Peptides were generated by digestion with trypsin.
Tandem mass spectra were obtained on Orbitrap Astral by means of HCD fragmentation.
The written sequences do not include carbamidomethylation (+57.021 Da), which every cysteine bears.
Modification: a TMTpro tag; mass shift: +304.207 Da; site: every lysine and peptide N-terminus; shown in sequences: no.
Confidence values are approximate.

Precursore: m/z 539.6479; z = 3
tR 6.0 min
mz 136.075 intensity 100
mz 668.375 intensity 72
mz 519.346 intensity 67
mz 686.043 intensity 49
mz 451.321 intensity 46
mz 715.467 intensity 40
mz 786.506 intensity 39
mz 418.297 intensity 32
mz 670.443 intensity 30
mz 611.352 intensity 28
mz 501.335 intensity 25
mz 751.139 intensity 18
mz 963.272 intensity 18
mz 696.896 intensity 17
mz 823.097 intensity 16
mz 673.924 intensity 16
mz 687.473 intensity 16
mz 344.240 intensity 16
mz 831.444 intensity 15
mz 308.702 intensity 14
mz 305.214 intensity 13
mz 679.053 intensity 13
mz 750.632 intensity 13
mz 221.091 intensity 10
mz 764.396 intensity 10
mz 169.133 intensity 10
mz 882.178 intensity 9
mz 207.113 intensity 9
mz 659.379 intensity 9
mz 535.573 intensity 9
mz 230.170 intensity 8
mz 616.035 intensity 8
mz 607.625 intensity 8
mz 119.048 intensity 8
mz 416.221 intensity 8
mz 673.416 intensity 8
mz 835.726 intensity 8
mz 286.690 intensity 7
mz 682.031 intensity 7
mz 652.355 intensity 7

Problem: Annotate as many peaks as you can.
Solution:
451.321 y1 +K
611.352 y2 +C
668.375 y3 +G
831.444 y4 +Y
416.221 y4^2
418.297 b1 +L
519.346 b2 +T
715.467 b4 +PV
786.506 b5 +A
501.335 b2-H2O
687.473 a4
221.091 internal-YG
136.075 imm Y
305.214 tag ion

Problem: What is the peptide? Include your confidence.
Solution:
- LTPVAYGCK - 99%

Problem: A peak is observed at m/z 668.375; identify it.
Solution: The ion observed at m/z 668.375 is y3. It represents the last 3 residues (GCK), charge 1+.

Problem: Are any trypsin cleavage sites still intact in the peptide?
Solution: Missed cleavages: none.